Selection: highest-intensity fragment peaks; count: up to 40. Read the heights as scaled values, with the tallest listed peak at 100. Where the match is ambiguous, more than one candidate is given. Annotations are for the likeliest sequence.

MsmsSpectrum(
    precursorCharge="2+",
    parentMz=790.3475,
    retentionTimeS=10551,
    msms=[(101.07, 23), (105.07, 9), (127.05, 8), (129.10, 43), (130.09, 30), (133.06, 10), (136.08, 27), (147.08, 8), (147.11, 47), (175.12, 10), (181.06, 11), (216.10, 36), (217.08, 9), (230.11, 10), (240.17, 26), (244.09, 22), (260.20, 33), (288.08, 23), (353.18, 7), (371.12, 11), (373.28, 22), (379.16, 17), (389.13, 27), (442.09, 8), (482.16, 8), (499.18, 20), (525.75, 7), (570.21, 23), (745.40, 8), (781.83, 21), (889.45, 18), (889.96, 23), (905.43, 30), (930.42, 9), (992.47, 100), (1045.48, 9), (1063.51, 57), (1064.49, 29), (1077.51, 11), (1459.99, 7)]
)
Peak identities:
147.11  y1 +K
260.20  y2 +L
373.28  y3 +L
745.40  y6 +ENE
905.43  y7 +C(+57.02)
992.47  y8 +S
1063.51  y9 +A
217.08  b2 +TN(+0.98)
389.13  b4 +GD
129.10  y1-H2O
130.09  y1-NH3
371.12  b4-H2O
499.18  b5-H2O
570.21  b6-H2O
781.83  precursor-NH3++
216.10  int(DQ-CO)
244.09  int(DQ)
288.08  int(N(+0.98)GD)
101.07  Imm-Q
First choice: TN(+0.98)GDQASC(+57.02)ENELLK [firm, 99%]
Modified residues: deamidation on N2 and carbamidomethylation on C8; Molecular formula: C62H102N18O28S; Monoisotopic mass: 1578.6832 Da; Mass error: -1.7 ppm; Explained intensity: 68%; Bond coverage: 9 of 13; Protein: Insulin receptor (INSR, P06213); Location: 488-501; Neutral mass: 1578.680 Da; Residues the ladder does not order: T1-N2, G3-D4, E9-E11

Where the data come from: Derived from Homo sapiens. The sample: extract: multidrug inhibitor bead kinase enrichment; method: 2 m monolithic silica-C18 column, Q Exactive. Cleaved with trypsin. How were the ions fragmented? By HCD.